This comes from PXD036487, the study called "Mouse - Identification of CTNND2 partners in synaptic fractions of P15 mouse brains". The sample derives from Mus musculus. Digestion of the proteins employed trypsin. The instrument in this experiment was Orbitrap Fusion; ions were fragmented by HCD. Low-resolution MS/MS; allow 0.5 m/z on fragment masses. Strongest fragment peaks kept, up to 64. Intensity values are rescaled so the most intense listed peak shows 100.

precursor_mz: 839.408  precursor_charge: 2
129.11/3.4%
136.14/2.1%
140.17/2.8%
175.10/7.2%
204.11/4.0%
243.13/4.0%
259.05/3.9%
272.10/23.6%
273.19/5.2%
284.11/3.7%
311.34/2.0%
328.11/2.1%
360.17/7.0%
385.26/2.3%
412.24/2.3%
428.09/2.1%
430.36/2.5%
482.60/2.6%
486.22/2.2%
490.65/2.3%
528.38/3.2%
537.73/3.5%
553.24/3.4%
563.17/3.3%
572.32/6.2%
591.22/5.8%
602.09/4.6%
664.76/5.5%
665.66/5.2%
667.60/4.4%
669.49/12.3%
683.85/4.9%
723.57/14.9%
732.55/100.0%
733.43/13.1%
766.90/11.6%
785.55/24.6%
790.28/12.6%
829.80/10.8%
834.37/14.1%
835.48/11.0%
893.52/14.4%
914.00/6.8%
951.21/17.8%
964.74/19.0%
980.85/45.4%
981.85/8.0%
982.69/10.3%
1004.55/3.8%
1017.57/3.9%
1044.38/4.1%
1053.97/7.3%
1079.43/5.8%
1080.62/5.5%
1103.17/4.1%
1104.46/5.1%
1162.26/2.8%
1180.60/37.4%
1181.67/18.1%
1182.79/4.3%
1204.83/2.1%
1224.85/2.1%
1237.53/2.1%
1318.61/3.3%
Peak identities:
  136.14 Y immonium
  175.10 y1
  284.11 a3
  360.17 y3
  572.32 y5
  683.85 y13(2+)
  723.57 y14-18(2+)
  732.55 y14(2+)
  785.55 b8
  790.28 y15(2+)
  893.52 y8
  1180.60 y11
  1181.67 y11+i
  1318.61 b13
Sequence: VDPGETSVGTYPDKGR 99%
Theoretical neutral mass: 1676.8006 Da
Intensity explained: 43%
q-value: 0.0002
From protein: Ankyrin repeat and LEM domain-containing protein 2 (Ankle2, Q6P1H6)
Taxon: Mus musculus
Measured neutral mass: 1676.801 Da